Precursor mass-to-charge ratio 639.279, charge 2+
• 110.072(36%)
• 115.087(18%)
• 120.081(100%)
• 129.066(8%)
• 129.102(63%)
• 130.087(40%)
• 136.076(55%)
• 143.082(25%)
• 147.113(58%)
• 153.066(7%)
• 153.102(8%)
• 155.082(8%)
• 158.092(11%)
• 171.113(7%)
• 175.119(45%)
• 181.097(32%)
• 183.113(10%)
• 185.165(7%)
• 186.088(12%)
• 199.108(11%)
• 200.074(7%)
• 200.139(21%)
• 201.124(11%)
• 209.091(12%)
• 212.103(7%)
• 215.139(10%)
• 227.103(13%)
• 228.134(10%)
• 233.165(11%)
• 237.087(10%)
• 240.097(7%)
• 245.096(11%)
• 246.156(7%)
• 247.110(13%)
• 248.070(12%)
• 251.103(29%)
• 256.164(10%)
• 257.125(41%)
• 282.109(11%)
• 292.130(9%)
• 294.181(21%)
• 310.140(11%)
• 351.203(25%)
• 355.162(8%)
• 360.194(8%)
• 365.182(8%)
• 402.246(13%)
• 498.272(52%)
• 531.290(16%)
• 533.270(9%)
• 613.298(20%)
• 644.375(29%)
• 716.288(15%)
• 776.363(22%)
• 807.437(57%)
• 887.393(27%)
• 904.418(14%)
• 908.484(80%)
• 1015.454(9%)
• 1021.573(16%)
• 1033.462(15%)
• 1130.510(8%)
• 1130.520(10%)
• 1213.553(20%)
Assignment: M(+15.99)PEQYDFGFK, confident, 99%
PTMs: oxidation on M1
Chemical formula: C59H80N12O18S
Theoretical neutral mass: 1276.5434 Da
Bonds covered: 9 of 9
Precursor neutral mass: 1276.543 Da
Residues whose order the peaks leave open: none
What each peak is: 120.081 is imm(F), 129.102 is y1-H2O, 130.087 is y1-NH3, 136.076 is imm(Y), 147.113 is y1, 181.097 is b2-CH4SO, 245.096 is b2, 294.181 is y2, 310.140 is b3-CH4SO, 351.203 is y3, 355.162 is internal PEQ, 498.272 is y4, 613.298 is y5, 716.288 is b6-CH4SO, 776.363 is y6, 887.393 is y7-NH3, 904.418 is y7, 1015.454 is y8-H2O, 1033.462 is y8, 1130.510 is y9

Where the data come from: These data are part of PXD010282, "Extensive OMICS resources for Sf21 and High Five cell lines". The study covers Spodoptera frugiperda and Trichoplusia ni. Experimental condition: strain: Sf21; material: cells; extract: tryptic peptides, high pH reversed-phase prefractionated; method: MaxQuant Andromeda peak list, HCD FTMS. Digestion was done with trypsin. Where isotope peaks gave a fragment's charge, it was converted to its singly charged m/z.